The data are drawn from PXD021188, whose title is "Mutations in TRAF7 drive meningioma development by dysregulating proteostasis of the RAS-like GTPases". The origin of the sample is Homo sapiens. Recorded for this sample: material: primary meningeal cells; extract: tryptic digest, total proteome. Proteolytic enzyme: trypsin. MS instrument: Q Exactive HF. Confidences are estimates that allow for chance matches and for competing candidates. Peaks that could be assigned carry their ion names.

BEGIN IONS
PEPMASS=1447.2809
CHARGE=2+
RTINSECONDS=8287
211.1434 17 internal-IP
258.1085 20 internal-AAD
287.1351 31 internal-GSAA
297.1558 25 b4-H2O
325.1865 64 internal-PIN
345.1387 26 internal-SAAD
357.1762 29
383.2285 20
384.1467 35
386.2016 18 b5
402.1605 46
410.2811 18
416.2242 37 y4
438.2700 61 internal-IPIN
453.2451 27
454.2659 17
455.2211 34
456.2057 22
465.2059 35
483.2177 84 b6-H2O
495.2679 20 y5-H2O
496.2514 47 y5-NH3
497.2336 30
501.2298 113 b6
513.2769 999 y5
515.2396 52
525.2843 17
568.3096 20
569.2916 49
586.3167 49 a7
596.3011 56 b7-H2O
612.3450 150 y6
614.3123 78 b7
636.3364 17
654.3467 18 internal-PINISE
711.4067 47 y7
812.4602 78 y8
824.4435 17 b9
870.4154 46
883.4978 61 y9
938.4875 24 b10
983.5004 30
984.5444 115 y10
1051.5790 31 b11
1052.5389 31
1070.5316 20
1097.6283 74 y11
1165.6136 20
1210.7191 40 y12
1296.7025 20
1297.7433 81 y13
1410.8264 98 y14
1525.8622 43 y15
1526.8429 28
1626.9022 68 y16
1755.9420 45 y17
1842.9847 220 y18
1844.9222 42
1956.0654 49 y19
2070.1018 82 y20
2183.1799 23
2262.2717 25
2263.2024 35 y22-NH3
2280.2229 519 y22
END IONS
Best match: VGSAADIPINISETDLSLLTATVVPPSGR
Confidence: high
Other candidates: none found
Modified residues: none
Molecular formula: C126H213N33O44
Precursor mass error: +1.0 ppm
Share of listed intensity explained: 83%
Cleavages seen: 20 of 28
Source protein: Filamin-A (FLNA, P21333)
Protein's organism: Homo sapiens
Stretches of unproven order: V1-A5, P8-I9, P26-R29